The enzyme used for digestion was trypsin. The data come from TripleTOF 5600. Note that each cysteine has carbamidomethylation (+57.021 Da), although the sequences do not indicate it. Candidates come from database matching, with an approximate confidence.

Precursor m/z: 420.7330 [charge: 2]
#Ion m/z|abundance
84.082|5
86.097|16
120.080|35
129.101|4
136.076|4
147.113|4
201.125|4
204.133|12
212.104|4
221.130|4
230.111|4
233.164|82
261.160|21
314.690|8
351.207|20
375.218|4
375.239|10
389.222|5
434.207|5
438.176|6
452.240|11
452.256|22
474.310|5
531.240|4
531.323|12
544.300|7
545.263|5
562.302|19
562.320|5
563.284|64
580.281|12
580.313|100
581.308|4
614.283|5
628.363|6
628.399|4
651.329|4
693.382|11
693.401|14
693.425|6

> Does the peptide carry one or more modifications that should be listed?
None.

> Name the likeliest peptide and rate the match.
FIQTFGK [0.99]

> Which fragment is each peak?
84.082 (Imm-K-NH3), 86.097 (Imm-L/I), 120.080 (Imm-F), 147.113 (y1+), 204.133 (y2+), 233.164 (a2+), 261.160 (b2+), 351.207 (y3+), 389.222 (b3+), 434.207 (int(QTFG)), 452.256 (y4+), 562.302 (y5-H2O+), 563.284 (y5-NH3+), 580.313 (y5+), 693.401 (y6+)

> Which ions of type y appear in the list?
y1, y2, y3, y4, y5 and y6.

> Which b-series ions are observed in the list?
b2 and b3.